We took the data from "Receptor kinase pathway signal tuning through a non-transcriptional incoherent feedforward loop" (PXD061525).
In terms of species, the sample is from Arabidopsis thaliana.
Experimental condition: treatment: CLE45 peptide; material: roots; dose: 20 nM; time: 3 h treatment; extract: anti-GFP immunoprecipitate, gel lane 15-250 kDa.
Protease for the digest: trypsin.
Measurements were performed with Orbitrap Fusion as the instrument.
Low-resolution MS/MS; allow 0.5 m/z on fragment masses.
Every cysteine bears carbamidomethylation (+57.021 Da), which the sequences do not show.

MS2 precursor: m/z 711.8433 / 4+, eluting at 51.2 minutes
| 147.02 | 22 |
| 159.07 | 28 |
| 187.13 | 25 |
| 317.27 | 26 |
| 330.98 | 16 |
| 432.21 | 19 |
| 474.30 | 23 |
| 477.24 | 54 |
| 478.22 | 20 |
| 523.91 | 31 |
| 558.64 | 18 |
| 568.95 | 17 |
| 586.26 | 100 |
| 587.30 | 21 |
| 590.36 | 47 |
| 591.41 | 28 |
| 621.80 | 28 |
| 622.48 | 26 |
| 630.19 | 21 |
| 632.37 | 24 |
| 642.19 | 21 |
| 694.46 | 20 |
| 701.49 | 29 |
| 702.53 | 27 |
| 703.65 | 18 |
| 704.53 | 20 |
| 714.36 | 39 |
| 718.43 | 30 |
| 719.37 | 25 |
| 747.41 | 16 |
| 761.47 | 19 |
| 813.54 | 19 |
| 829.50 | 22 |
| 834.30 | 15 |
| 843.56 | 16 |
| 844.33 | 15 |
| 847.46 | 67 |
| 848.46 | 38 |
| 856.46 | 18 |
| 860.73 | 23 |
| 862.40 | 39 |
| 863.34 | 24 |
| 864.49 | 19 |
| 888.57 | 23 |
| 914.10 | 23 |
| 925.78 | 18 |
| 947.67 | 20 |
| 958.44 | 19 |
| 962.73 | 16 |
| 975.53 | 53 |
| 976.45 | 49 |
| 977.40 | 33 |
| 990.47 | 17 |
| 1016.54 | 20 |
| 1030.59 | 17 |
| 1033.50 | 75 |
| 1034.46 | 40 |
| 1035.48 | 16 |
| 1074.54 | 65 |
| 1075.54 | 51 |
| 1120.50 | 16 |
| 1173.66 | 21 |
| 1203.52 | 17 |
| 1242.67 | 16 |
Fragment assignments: y1 +K at 147.02; y3 +AV at 317.27; y4 +C at 477.24; y5 +I at 590.36; y6 +Q at 718.43; y7 +E at 847.46; y8 +E at 976.45; y9 +G at 1033.50; b7 at 747.41; b8 +D at 862.40; b9 +I at 975.53; b10 +V at 1074.54; b11 +V at 1173.66; b12-H2O at 1242.67; b19-H2O^2 at 990.47; b9-NH3 or y8-H2O at 958.44; y4 isotope at 478.22; y7 isotope at 848.46; b8 isotope at 863.34; y8 isotope at 977.40; y9 isotope at 1034.46; b10 isotope at 1075.54
Top candidate: LGFDEGKDIVVSVM(+15.99)SSMGEEQICAVK
Match probability: 65%
Could also be: LGFDEGKDIVVSVMSSM(+15.99)GEEQICAVK - 30%
The doubt is over which residue is modified.
Observed mass: 2843.344 Da